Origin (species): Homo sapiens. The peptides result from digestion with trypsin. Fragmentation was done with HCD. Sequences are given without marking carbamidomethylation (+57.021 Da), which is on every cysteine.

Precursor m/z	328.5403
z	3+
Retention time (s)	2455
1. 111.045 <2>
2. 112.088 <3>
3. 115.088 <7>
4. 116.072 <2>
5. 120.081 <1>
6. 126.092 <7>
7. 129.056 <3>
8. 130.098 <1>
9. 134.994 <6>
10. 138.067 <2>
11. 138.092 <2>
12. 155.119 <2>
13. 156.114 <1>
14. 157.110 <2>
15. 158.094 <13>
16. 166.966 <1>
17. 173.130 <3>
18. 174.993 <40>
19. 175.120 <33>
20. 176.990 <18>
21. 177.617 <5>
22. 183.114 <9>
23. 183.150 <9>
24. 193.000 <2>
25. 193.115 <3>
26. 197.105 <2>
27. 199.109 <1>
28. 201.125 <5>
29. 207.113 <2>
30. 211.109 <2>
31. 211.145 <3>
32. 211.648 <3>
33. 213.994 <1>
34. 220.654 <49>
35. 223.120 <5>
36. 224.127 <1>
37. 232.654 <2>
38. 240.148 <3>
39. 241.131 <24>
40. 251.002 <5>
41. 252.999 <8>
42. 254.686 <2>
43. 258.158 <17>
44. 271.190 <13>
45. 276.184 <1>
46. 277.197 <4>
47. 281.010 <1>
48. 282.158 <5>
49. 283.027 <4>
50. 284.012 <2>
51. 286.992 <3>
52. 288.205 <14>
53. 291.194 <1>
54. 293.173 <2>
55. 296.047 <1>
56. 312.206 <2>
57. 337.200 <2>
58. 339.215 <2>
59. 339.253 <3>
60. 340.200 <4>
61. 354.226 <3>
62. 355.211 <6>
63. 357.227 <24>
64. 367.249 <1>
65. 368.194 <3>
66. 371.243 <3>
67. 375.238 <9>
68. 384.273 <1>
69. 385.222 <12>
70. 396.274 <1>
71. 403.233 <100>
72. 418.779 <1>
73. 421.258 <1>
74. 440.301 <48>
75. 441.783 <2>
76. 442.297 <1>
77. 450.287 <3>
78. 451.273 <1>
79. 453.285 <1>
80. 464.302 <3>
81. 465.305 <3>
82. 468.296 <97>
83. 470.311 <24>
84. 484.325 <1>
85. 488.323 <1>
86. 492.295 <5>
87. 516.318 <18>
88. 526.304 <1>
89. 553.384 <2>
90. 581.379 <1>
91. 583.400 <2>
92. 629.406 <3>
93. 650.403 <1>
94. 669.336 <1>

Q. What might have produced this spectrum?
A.
* TRPLLN[Deamidated]IR (99%)

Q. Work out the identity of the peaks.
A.
175.120: y1
288.205: y2
403.233: y3
516.318: y4
629.406: y5
441.783: y7^2+
258.158: b2
355.211: b3
468.296: b4
581.379: b5
291.194: b5^2+
157.110: y1-H2O
158.094: y1-NH3
385.222: y3-H2O
240.148: b2-H2O
241.131: b2-NH3
337.200: b3-H2O
450.287: b4-H2O
451.273: b4-NH3
440.301: a4
553.384: a5
183.150: internal PL-CO
211.145: internal PL
367.249: internal RPL
112.088: immonium R-NH3